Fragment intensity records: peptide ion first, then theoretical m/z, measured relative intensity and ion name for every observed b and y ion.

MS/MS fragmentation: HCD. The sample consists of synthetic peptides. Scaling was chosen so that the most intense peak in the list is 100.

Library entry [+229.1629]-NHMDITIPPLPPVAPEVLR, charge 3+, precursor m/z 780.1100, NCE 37
	175.119 : 23 (y1)
	241.140 : 3 (b2 2+)
	344.213 : 7 (b1)
	364.173 : 66 (b4 2+)
	387.271 : 9 (y3)
	420.715 : 17 (b5 2+)
	440.766 : 15 (y8 2+)
	471.239 : 14 (b6 2+)
	481.272 : 21 (b2)
	489.293 : 91 (y9 2+)
	612.313 : 13 (b3)
	613.367 : 21 (y5)
	642.887 : 56 (y12 2+)
	684.404 : 19 (y6)
	727.339 : 50 (b4)
	783.472 : 9 (y7)
	840.424 : 25 (b5)
	880.525 : 46 (y8)
	941.471 : 42 (b6)
	977.578 : 100 (y9)
	1054.555 : 25 (b7)
	1187.715 : 31 (y11)
	1284.767 : 54 (y12)

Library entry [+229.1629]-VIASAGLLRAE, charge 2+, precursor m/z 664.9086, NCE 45
	148.060 : 13 (y1)
	219.098 : 12 (y2)
	301.187 : 10 (y5 2+)
	329.239 : 100 (b1)
	375.199 : 12 (y3)
	442.323 : 43 (b2)
	488.283 : 6 (y4)
	513.360 : 29 (b3)
	555.863 : 5 (b9 2+)
	600.392 : 40 (b4)
	658.388 : 7 (y6)
	671.429 : 21 (b5)
	728.450 : 97 (b6)
	816.457 : 10 (y8)
	841.534 : 24 (b7)
	887.495 : 19 (y9)
	954.619 : 6 (b8)
	1000.579 : 23 (y10)

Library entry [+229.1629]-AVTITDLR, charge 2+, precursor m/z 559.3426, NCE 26
	175.119 : 4 (y1)
	288.203 : 100 (y2)
	301.207 : 3 (b1)
	400.276 : 4 (b2)
	501.323 : 2 (b3)
	614.407 : 3 (b4)
	715.455 : 2 (b5)
	718.409 : 1 (y6)
	817.478 : 2 (y7)
	830.482 : 84 (b6)
	943.566 : 2 (b7)

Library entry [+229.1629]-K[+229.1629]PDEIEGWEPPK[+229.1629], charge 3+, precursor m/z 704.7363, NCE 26
	237.168 : 2 (y2 2+)
	285.694 : 29 (y3 2+)
	294.218 : 2 (b1 2+)
	376.276 : 8 (y1)
	400.258 : 18 (b3 2+)
	464.779 : 5 (b4 2+)
	473.328 : 10 (y2)
	521.321 : 6 (b5 2+)
	570.381 : 59 (y3)
	585.842 : 17 (b6 2+)
	587.428 : 3 (b1)
	614.353 : 12 (b7 2+)
	699.424 : 10 (y4)
	707.393 : 21 (b8 2+)
	763.390 : 1 (y11 2+)
	771.914 : 100 (b9 2+)
	820.440 : 5 (b10 2+)
	885.503 : 2 (y5)
	942.525 : 6 (y6)
	1041.635 : 1 (b5)
	1071.567 : 2 (y7)
	1170.677 : 2 (b6)
	1227.698 : 2 (b7)
	1313.694 : 3 (y9)
	1413.778 : 2 (b8)
	1542.820 : 6 (b9)

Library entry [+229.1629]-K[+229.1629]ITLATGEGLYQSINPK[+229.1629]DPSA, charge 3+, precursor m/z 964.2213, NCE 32
	274.140 : 10 (y3)
	389.167 : 4 (y4)
	401.284 : 4 (b3 2+)
	422.242 : 11 (y6 2+)
	457.826 : 4 (b4 2+)
	493.344 : 15 (b5 2+)
	543.868 : 12 (b6 2+)
	572.379 : 9 (b7 2+)
	587.428 : 9 (b1)
	636.900 : 32 (b8 2+)
	665.411 : 100 (b9 2+)
	700.512 : 7 (b2)
	721.953 : 100 (b10 2+)
	746.425 : 8 (y5)
	801.560 : 5 (b3)
	803.484 : 49 (b11 2+)
	843.477 : 73 (y6)
	867.514 : 54 (b12 2+)
	911.030 : 25 (b13 2+)
	914.644 : 6 (b4)
	957.520 : 48 (y7)
	985.681 : 9 (b5)
	1024.593 : 13 (b15 2+)
	1070.604 : 16 (y8)
	1086.729 : 6 (b6)
	1157.636 : 26 (y9)
	1272.793 : 8 (b8)
	1285.695 : 9 (y10)
	1309.262 : 6 (b18 2+)
	1329.814 : 10 (b9)
	1442.898 : 11 (b10)
	1448.758 : 7 (y11)

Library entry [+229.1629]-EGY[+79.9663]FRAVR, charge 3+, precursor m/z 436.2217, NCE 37
	175.119 : 100 (y1)
	251.166 : 9 (y4 2+)
	274.187 : 25 (y2)
	324.701 : 11 (y5 2+)
	345.224 : 76 (y3)
	359.213 : 21 (b1)
	416.234 : 72 (b2)
	474.726 : 71 (y7 2+)
	481.720 : 48 (b5 2+)
	517.239 : 17 (b6 2+)
	566.773 : 25 (b7 2+)
	648.394 : 6 (y5)
	659.264 : 53 (b3)
	806.332 : 7 (b4)
	948.445 : 7 (y7)